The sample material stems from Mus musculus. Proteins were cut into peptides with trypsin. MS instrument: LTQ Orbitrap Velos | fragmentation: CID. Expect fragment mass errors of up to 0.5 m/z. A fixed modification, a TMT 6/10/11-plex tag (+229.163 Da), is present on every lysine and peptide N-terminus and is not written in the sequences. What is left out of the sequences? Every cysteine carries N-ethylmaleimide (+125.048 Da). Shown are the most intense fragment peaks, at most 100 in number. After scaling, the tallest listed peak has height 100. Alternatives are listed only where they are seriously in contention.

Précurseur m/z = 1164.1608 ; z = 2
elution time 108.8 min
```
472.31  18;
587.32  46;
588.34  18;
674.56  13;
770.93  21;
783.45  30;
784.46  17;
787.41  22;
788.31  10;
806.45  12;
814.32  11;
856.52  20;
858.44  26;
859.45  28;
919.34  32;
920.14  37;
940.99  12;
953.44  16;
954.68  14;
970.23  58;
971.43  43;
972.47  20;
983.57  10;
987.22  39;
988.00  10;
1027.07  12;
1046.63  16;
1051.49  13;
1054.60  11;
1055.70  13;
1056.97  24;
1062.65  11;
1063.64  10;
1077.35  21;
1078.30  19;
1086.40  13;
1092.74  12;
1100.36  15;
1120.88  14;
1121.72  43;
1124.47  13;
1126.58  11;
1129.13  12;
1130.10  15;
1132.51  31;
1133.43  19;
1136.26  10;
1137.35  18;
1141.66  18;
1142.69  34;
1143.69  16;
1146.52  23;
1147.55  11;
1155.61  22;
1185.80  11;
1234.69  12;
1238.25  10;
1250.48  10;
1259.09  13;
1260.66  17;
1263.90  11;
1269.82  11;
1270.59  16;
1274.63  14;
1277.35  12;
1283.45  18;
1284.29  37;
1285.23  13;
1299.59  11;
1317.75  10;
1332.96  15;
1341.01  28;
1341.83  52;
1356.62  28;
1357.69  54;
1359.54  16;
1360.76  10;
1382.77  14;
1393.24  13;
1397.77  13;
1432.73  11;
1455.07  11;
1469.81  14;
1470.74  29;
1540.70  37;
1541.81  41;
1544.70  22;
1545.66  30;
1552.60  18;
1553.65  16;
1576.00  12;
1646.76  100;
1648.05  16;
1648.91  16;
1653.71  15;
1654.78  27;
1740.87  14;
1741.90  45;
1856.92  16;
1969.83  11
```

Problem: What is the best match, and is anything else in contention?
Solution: ELDSLALSQSTGLPTLSLPR
Confidence: confident, 99%

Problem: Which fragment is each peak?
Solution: 1357.69 -> b11-17, 587.32 -> b3, 1541.81 -> y15+i, 1540.70 -> y15, 783.45 -> y7, 1356.62 -> y13 or b11-18, 858.44 -> b6, 1544.70 -> b13, 787.41 -> b5, 770.93 -> y15^2, 588.34 -> b3+i, 1141.66 -> y11, 472.31 -> y4 or b2, 784.46 -> y7+i, 953.44 -> y9 or b7-18, 1653.71 -> y16, 1469.81 -> y14, 1740.87 -> y17, 1054.60 -> y10, 1269.82 -> y12, 788.31 -> b5+i

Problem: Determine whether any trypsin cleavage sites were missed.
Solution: None were missed.

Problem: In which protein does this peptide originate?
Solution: Twinkle mtDNA helicase (Twnk, Q8CIW5), residues 267 to 286.

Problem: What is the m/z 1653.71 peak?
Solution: m/z 1653.71 is y16: the last 16 residues (LALSQSTGLPTLSLPR), charge 1+.